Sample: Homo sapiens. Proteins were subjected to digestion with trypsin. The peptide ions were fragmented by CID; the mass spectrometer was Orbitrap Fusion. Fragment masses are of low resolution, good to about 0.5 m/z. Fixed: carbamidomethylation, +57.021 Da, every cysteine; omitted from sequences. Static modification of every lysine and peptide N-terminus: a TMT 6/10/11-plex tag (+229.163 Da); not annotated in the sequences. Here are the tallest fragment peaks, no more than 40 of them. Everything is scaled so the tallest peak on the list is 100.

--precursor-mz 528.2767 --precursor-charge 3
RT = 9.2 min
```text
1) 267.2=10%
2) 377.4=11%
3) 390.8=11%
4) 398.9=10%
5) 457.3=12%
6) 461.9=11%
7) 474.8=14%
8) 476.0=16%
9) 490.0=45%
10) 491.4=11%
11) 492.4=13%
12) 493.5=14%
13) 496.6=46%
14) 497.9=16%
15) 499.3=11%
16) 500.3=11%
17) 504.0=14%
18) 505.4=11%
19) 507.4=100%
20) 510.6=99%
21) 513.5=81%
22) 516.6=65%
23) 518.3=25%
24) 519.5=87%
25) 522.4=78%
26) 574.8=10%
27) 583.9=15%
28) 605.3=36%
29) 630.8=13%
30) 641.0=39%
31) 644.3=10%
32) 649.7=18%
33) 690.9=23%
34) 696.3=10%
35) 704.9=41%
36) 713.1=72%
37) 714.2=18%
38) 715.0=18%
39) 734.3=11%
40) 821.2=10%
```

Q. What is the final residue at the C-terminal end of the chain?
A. R = arginine.

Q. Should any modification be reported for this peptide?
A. Negative.

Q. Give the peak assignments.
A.
b2++ 267.2
b1 377.4
y8++ 461.9
b6++ 490.0
y4-H2O 500.3
a2 505.4
y4 518.3
precursor-H2O+++ 522.4
b8-H2O++ 574.8
b8++ 583.9
y5 605.3
b9++ 641.0
b3-NH3 644.3
b10++ 704.9
y6 734.3
y7 821.2

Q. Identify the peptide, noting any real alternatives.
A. FRQTSESTNQR
Chance of being right: 99%
Also possible: none close

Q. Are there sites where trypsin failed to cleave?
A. 1, namely after R2.

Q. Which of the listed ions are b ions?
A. b1, b2, b6, b8, b9 and b10.

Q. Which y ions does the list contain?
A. y4, y5, y6, y7 and y8.

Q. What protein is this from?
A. Transmembrane emp24 domain-containing protein 9 (TMED9, Q9BVK6), residues 192 to 202.